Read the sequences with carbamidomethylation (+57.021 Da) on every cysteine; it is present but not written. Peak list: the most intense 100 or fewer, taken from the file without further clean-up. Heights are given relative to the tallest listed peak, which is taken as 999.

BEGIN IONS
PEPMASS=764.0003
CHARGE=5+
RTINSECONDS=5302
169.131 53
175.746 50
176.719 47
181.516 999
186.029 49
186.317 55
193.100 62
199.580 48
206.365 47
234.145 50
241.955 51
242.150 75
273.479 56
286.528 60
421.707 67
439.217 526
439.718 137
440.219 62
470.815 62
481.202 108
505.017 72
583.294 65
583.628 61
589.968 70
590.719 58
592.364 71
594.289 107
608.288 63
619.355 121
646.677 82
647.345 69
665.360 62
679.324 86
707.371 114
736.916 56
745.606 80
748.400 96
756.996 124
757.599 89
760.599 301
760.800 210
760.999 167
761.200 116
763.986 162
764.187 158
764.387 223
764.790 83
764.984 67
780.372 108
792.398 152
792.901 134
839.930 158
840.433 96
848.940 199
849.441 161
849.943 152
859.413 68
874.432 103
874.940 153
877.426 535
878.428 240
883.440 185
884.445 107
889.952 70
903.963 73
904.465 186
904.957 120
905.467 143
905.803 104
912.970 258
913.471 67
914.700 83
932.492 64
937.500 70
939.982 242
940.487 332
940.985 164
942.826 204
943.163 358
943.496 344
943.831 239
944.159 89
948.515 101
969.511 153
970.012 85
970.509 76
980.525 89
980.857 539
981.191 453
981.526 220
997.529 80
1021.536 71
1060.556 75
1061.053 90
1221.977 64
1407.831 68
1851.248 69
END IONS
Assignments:
mz,ion
234.145,y2
608.288,y6
679.324,y7
780.372,y8
792.398,y15++
848.940,y16++
912.970,y17++
969.511,y18++
646.677,y18+++
937.500,y26+++
619.355,b5
748.400,b6
839.930,b14++
883.440,b15++
939.982,b16++
1060.556,b18++
707.371,b18+++
942.826,b24+++
980.525,b25+++
859.413,y9-H2O
903.963,y17-H2O++
874.432,b15-H2O++
760.599,parent-NH3^5
242.150,int. LQ
481.202,int. LDDH
760.800,parent-NH3^5 iso1
760.999,parent-NH3^5 iso2
761.200,parent-NH3^5 iso3
792.901,y15++ iso1
840.433,b14++ iso1
849.441,y16++ iso1
849.943,y16++ iso2
874.940,b15-H2O++ iso1
913.471,y17++ iso1
940.487,b16++ iso1
940.985,b16++ iso2
943.163,b24+++ iso1
943.496,b24+++ iso2
943.831,b24+++ iso3
970.012,y18++ iso1
970.509,y18++ iso2
1061.053,b18++ iso1
Proposed sequence: YRTVVEEELSKICASILQLLDDHLIPTASTGESK (good, 90%)
Error: -0.3 ppm
Backbone bonds with an ion: 15 of 33
Precursor neutral mass: 3814.965 Da

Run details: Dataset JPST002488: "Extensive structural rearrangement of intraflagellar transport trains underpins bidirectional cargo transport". Sample from Chlamydomonas reinhardtii. Recorded for this sample: strain: CC-4422 (dhc1b-3, mt+); genotype: dhc1b-3 temperature-sensitive dynein-2 heavy chain mutant; material: cilia; treatment: 34 °C for 10 hours, in situ DSSO cross-linking; medium: Tris-acetate-phosphate (TAP); extract: DSSO cross-linked peptides, size exclusion chromatography fraction; fraction: SEC B2. The digesting enzyme was trypsin. The experiment used Orbitrap Eclipse as its mass spectrometer.